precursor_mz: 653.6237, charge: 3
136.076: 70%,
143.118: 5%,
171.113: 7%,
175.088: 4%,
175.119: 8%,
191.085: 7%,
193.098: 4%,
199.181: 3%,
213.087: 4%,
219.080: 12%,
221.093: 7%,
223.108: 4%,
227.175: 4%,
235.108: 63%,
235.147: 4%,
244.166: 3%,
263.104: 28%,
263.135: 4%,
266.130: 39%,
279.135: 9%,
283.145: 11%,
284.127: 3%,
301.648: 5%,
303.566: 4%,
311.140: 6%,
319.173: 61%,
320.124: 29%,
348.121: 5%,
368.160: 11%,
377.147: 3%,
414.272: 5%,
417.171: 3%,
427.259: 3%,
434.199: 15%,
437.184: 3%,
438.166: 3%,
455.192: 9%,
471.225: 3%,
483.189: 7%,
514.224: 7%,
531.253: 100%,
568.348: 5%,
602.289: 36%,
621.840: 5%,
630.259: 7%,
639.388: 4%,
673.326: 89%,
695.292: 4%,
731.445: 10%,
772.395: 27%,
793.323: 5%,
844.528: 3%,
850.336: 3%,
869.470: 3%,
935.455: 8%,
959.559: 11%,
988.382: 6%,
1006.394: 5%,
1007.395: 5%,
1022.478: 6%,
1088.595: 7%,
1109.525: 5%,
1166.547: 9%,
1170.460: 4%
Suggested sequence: DFGYFYGSSYVAAPDGSR 99%
Precursor error: +0.5 ppm
Explained intensity: 83%
Bond coverage: 15 of 17
Measured neutral mass: 1957.849 Da
Order taken from the database: D1-F2, G16-S17
Peak labels:
136.076: 70% [Imm-Y],
143.118: 5% [internal VA-CO],
171.113: 7% [internal VA],
175.088: 4% [none],
175.119: 8% [y1],
191.085: 7% [none],
193.098: 4% [internal GY-CO],
199.181: 3% [none],
213.087: 4% [internal PD],
219.080: 12% [none],
221.093: 7% [internal GY],
223.108: 4% [none],
227.175: 4% [none],
235.108: 63% [a2],
235.147: 4% [none],
244.166: 3% [none],
263.104: 28% [b2],
263.135: 4% [none],
266.130: 39% [y5²⁺],
279.135: 9% [none],
283.145: 11% [internal YF-CO],
284.127: 3% [internal APD],
301.648: 5% [y6²⁺],
303.566: 4% [none],
311.140: 6% [internal YF],
319.173: 61% [y3],
320.124: 29% [b3],
348.121: 5% [none],
368.160: 11% [internal FGY],
377.147: 3% [none],
414.272: 5% [none],
417.171: 3% [y4-NH3],
427.259: 3% [none],
434.199: 15% [y4],
437.184: 3% [none],
438.166: 3% [none],
455.192: 9% [a4],
471.225: 3% [none],
483.189: 7% [b4],
514.224: 7% [y5-NH3],
531.253: 100% [y5],
568.348: 5% [none],
602.289: 36% [y6],
621.840: 5% [none],
630.259: 7% [b5],
639.388: 4% [none],
673.326: 89% [y7],
695.292: 4% [none],
731.445: 10% [none],
772.395: 27% [y8],
793.323: 5% [b6],
844.528: 3% [none],
850.336: 3% [b7],
869.470: 3% [none],
935.455: 8% [y9],
959.559: 11% [none],
988.382: 6% [none],
1006.394: 5% [b9-H2O],
1007.395: 5% [b9-H2O+i],
1022.478: 6% [y10],
1088.595: 7% [none],
1109.525: 5% [y11],
1166.547: 9% [y12],
1170.460: 4% [none]

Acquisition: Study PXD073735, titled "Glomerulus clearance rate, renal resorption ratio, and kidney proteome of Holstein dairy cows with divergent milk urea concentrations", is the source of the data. Material from Bos taurus was analysed. Kidney cortex and medulla powder was lysed, separated by SDS-PAGE, and each lane cut into 10 slices for in-gel trypsin digestion. Peptides were run on EASY-nLC 1200 C18 nanoLC with a Q Exactive HF Orbitrap; slice data merged per animal. Digested with trypsin. The instrument used was Q Exactive HF.